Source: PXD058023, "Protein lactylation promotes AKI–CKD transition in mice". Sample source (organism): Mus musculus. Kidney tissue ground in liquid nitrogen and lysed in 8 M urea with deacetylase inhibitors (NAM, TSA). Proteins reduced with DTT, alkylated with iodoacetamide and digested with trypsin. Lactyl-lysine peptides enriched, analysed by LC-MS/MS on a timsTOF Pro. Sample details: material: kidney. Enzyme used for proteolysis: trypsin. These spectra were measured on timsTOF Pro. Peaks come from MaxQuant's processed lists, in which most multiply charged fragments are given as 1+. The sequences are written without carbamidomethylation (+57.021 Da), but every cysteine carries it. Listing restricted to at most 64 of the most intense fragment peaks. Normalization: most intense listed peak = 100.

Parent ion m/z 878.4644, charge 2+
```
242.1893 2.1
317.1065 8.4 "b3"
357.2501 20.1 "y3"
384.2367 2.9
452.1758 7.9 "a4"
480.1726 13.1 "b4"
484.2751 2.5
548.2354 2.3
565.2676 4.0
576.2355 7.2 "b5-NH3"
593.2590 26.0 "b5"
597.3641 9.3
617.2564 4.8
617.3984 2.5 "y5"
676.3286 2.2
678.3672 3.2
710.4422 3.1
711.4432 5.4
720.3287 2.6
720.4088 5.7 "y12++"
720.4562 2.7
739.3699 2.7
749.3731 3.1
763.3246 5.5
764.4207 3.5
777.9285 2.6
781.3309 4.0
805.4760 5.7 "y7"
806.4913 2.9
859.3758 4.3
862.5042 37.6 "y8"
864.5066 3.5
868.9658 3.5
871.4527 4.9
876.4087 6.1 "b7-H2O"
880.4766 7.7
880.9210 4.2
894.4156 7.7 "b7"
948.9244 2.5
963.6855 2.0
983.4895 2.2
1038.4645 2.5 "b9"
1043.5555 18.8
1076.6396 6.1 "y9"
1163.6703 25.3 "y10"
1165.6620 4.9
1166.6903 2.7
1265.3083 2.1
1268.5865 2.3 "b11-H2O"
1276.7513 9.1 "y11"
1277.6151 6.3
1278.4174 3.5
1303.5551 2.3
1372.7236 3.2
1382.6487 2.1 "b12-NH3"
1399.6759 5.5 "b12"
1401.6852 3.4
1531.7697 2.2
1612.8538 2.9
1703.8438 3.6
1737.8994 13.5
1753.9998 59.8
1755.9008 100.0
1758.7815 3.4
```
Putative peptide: DSNYISK[+86.0368]GSTFLPLK
Confidence: fairly confident
Modifications: hydroxyisobutyrylation on K7; Precursor error: +2.9 ppm; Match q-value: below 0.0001; Source protein: Platelet-derived growth factor receptor beta (Pdgfrb, P05622); Position in protein: 853-867; Species: Mus musculus; Observed mass: 1754.914 Da; Order taken from the database: D1-N3, F11-L12, P13-K15